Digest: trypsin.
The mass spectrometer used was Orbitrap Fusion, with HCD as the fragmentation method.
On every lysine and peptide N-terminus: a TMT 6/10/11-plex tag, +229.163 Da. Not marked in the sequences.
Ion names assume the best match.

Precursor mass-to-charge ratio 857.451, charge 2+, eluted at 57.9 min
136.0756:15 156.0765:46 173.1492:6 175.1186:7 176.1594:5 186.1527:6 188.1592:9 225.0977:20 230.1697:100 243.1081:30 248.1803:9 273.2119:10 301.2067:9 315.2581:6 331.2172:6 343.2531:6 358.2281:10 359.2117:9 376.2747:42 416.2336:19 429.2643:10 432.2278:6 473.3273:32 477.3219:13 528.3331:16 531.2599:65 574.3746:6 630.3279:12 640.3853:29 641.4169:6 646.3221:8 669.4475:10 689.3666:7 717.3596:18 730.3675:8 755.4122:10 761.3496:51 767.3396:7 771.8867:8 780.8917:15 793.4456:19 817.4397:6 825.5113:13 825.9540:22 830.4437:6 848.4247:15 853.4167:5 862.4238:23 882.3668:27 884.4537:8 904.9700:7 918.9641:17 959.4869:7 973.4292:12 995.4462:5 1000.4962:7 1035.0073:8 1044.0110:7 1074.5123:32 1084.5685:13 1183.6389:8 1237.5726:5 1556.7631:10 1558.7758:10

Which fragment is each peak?
- 136.0756: imm(Y)
- 230.1697: intact tag
- 273.2119: a1
- 301.2067: b1
- 376.2747: y1
- 416.2336: b2
- 477.3219: y2
- 531.2599: b3
- 630.3279: b4
- 640.3853: y3
- 689.3666: a5
- 717.3596: b5
- 755.4122: y4
- 830.4437: b6
- 884.4537: y5
- 959.4869: b7
- 1074.5123: b8
- 1084.5685: y7
- 1183.6389: y8
- 1237.5726: b9

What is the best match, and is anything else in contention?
{"ADDVSLEDYTK": "very strong"}

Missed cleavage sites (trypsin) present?
No, none.

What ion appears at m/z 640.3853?
m/z 640.3853 is identified as y3, representing the last 3 residues (YTK), charge 1+.

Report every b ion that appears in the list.
b1, b2, b3, b4, b5, b6, b7, b8 and b9.